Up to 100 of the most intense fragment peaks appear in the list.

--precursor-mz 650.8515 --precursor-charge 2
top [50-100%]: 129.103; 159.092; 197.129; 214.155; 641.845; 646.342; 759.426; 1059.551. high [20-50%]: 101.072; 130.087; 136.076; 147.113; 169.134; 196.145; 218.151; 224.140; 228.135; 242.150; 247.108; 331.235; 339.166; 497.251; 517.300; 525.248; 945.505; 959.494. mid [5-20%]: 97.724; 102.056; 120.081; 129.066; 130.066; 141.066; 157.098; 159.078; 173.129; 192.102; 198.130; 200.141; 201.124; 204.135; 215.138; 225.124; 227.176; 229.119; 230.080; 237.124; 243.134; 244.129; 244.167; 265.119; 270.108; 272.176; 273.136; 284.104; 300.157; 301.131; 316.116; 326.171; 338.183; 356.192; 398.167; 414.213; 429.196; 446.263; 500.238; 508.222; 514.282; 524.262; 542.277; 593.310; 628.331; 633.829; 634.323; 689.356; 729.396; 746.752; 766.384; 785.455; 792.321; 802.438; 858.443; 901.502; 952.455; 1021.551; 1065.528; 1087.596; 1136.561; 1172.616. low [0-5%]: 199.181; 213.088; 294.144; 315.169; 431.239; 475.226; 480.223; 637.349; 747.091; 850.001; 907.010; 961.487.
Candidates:
1. QLNWLEADLAK	almost certain, 99%
Modifications: none; Molecular formula: C59H93N15O18; Calculated mass: 1299.6823 Da; Precursor mass error: +4.7 ppm; Share of listed intensity explained: 64%; Backbone bonds with an ion: 9 of 10; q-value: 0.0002; From protein: Purple acid phosphatase (NEMVEDRAFT_v1g208279, A7S863); Precursor neutral mass: 1299.688 Da; Residues the ladder does not order: Q1-L2
Fragment assignments: 147.113 y1; 218.151 y2; 331.235 y3; 446.263 y4; 517.300 y5; 646.342 y6; 759.426 y7; 945.505 y8; 1059.551 y9; 242.150 b2; 356.192 b3; 542.277 b4; 129.103 y1-H2O; 130.087 y1-NH3; 200.141 y2-H2O; 201.124 y2-NH3; 628.331 y6-H2O; 224.140 b2-H2O; 225.124 b2-NH3; 338.183 b3-H2O; 339.166 b3-NH3; 524.262 b4-H2O; 525.248 b4-NH3; 637.349 b5-H2O; 766.384 b6-H2O; 952.455 b8-H2O; 101.072 a1; 214.155 a2; 514.282 a4; 641.845 p-H2O++; 215.138 internal LE-CO; 228.135 internal LN; 229.119 internal DL; 243.134 internal LE; 273.136 internal NW-CO; 300.157 internal ADL; 301.131 internal NW; 316.116 internal EAD; 414.213 internal LNW; 429.196 internal LEAD; 102.056 imm. E; 159.092 imm. W

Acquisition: The sample material stems from Nematostella vectensis. Sample details: material: whole polyps (3 females pooled); strain: North Carolina population; treatment: control (20 °C, normal conditions). Proteins were subjected to digestion with trypsin. The peptide ions were fragmented by HCD; the mass spectrometer was Q Exactive.